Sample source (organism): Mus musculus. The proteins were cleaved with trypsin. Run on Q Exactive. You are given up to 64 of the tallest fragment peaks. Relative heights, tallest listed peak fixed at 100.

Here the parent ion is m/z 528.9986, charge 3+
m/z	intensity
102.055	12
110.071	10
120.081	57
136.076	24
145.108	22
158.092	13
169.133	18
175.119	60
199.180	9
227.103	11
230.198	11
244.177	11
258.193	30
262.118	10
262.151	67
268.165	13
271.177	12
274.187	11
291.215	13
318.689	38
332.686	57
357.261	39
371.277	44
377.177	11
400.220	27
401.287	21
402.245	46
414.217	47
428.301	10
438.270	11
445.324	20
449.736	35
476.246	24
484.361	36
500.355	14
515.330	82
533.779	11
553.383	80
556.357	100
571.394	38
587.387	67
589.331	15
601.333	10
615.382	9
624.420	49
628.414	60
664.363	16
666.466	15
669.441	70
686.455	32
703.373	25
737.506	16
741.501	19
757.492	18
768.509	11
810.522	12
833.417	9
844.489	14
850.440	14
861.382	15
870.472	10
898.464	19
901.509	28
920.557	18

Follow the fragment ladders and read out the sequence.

The precursor at m/z 528.9986 with charge 3+ has a neutral mass of 1583.974 Da.

y-ion series, C-terminus onward, starting at 19.018 (water plus a proton):
y1 175.119: +156.101 = R
y2 274.187: +99.068 = V
y3 402.245: +128.058 = Q
y4 515.330: +113.085 = L/I
y5 628.414: +113.084 = L/I
y7 844.489: +216.075 = a gap, perhaps D + T, or E + S
y8 901.509: +57.020 = G
How far from the last y ion to MH+? 683.47 = a stretch that the mass alone does not identify

Here is the b series, read from the N-terminus and starting from a proton (1.007):
b1 258.193: +257.186 = L/I with the terminal +144.10
b2 371.277: +113.084 = L/I
b3 484.361: +113.084 = L/I
b4 571.394: +87.033 = S
b6 741.501: +170.107 = a gap, perhaps A + V, or G + L/I

Between the cleavages of b 571.394 and y 901.509, by the precursor mass: 113.09 = L/I

Together the steps give [iTRAQ4plex]-LLLSLG{216.075}LLQVR, with each open stretch written as its mass. L stands for leucine or isoleucine, which have the same mass.

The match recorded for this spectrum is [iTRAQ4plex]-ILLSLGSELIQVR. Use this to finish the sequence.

- SE: calculated 216.075, observed 216.075
Whole peptide: calculated 1583.973 Da, measured 1583.974.

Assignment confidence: 99%
Assigned peaks: y1 175.12 | y2 274.19 | y3 402.25 | y4 515.33 | y5 628.41 | y7 844.49 | y8 901.51 | b1 258.19 | b2 371.28 | b3 484.36 | b4 571.39 | b6 741.50 | y1-NH3 158.09 | b4-H2O 553.38 | b5-H2O 666.47 | b7-H2O 810.52 | a1 230.20 | immonium E 102.06 | whole tag 145.11